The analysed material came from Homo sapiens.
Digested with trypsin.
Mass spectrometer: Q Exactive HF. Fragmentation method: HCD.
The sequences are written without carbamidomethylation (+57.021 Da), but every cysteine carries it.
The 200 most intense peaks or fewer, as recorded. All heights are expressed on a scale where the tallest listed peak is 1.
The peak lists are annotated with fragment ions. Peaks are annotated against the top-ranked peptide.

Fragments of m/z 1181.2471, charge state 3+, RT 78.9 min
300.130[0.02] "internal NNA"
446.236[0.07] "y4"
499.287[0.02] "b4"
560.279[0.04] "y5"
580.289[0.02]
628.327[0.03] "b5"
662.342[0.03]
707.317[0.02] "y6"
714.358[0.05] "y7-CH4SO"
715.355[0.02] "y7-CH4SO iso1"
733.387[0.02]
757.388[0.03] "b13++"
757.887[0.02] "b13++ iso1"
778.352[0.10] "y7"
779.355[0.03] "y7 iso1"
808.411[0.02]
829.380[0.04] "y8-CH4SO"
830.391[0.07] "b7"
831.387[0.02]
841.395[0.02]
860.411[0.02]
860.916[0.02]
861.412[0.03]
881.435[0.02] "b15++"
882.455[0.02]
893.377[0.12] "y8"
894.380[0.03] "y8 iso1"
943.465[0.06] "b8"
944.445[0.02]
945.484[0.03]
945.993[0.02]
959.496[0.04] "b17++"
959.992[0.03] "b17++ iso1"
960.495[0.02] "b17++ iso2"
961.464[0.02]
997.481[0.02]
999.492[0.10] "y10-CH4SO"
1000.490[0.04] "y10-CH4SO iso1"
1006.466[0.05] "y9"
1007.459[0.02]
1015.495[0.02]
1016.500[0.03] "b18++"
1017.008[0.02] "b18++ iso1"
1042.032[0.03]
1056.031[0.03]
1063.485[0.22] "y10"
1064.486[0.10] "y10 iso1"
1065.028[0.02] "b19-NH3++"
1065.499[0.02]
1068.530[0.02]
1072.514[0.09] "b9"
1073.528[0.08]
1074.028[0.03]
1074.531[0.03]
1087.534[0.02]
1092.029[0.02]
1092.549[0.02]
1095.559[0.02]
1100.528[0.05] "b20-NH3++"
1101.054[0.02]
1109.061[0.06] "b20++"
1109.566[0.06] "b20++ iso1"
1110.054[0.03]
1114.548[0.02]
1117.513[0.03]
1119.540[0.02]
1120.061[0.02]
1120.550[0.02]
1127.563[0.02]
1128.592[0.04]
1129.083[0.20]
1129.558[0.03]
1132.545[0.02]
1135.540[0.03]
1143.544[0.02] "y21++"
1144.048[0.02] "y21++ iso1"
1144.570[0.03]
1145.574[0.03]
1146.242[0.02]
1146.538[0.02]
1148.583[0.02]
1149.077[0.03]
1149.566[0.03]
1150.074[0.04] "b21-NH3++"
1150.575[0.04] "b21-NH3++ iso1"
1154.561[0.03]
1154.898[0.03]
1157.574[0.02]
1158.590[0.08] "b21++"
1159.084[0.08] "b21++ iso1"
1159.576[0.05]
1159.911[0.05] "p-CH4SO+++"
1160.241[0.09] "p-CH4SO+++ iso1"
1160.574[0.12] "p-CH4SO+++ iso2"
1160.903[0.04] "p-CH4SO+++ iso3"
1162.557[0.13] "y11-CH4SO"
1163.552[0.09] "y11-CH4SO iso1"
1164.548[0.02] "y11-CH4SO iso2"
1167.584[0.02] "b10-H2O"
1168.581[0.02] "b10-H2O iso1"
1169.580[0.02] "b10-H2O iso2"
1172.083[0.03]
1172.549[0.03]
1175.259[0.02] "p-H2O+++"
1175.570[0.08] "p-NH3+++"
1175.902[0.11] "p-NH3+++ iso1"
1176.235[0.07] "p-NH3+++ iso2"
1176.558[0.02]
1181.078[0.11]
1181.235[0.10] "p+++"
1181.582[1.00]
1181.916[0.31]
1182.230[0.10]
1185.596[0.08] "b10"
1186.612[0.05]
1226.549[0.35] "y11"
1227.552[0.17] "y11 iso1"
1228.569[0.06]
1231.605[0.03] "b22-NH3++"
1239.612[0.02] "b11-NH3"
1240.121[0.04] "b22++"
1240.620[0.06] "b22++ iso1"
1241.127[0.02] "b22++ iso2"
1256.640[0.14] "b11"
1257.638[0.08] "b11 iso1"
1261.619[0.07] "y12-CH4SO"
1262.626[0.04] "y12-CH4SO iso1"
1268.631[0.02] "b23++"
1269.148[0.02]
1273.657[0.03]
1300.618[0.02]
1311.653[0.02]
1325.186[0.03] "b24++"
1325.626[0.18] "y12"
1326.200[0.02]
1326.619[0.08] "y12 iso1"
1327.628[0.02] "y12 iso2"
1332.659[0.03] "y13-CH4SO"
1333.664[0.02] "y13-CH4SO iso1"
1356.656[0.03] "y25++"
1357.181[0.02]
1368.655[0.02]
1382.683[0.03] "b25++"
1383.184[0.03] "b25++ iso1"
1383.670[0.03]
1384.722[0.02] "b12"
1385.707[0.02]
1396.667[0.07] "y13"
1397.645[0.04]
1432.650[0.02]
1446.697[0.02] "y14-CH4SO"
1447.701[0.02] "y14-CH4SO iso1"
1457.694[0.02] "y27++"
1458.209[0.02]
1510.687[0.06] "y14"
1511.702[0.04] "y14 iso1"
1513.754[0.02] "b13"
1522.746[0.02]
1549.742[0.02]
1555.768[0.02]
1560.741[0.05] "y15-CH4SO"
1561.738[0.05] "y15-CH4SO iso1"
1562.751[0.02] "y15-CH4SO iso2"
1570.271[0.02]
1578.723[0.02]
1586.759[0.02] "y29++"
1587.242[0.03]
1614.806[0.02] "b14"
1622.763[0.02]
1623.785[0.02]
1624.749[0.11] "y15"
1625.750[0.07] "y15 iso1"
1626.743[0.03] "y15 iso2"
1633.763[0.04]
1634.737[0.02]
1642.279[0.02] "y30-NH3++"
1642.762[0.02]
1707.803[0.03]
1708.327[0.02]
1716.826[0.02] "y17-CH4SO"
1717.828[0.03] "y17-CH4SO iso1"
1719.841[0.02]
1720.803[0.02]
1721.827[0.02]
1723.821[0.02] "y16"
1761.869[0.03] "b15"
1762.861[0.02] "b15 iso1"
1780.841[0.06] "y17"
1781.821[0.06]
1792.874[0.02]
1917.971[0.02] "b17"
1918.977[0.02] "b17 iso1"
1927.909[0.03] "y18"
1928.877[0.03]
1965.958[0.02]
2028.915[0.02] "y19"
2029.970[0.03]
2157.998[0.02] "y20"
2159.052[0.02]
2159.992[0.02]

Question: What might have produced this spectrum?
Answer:
1. KLQEESDLELAKETFGVNNAVYGIDAM(ox)NPSSR	secure, 99%

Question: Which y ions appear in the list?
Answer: y4, y5, y6, y7, y8, y9, y10, y11, y12, y13, y14, y15, y16, y17, y18, y19, y20, y21, y25, y27 and y29.